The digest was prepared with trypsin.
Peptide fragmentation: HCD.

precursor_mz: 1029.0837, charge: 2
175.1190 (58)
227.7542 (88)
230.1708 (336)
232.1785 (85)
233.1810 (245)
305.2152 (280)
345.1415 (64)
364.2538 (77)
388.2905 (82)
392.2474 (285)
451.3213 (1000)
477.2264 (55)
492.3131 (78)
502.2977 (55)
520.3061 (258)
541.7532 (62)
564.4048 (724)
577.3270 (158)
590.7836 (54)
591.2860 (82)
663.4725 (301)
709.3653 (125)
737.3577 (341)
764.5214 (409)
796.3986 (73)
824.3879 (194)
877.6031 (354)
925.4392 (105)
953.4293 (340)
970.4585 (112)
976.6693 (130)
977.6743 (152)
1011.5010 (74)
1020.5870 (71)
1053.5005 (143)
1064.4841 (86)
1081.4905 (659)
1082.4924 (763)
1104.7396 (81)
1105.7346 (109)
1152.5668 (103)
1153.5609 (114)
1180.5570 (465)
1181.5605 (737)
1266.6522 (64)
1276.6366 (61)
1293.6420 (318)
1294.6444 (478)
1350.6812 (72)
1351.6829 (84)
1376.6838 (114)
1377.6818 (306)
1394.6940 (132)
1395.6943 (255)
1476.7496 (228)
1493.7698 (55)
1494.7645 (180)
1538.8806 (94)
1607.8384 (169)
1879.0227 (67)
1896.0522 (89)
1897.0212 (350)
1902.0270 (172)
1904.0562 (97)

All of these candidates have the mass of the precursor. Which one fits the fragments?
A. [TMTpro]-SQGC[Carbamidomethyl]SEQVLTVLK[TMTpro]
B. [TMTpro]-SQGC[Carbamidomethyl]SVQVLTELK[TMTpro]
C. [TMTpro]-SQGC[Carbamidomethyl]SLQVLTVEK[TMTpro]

A, sequence [TMTpro]-SQGC[Carbamidomethyl]SEQVLTVLK[TMTpro]. b and y ion matches: 18 for A, 8 for B and 6 for C.

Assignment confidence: 0.99
Marked peaks: [(451.3213, "y1"), (564.4048, "y2"), (663.4725, "y3"), (764.5214, "y4"), (877.6031, "y5"), (976.6693, "y6"), (1104.7396, "y7"), (392.2474, "b1"), (520.3061, "b2"), (577.3270, "b3"), (737.3577, "b4"), (824.3879, "b5"), (953.4293, "b6"), (1081.4905, "b7"), (1180.5570, "b8"), (1293.6420, "b9"), (1394.6940, "b10"), (1493.7698, "b11"), (502.2977, "b2-H2O"), (1376.6838, "b10-H2O"), (1476.7496, "b11-NH3"), (364.2538, "a1"), (492.3131, "a2"), (709.3653, "a4"), (796.3986, "a5"), (925.4392, "a6"), (1053.5005, "a7"), (1152.5668, "a8"), (345.1415, "internal SEQ"), (305.2152, "whole tag"), (977.6743, "y6 isotope"), (1082.4924, "b7 isotope"), (1105.7346, "y7 isotope"), (1153.5609, "a8 isotope"), (1294.6444, "b9 isotope")]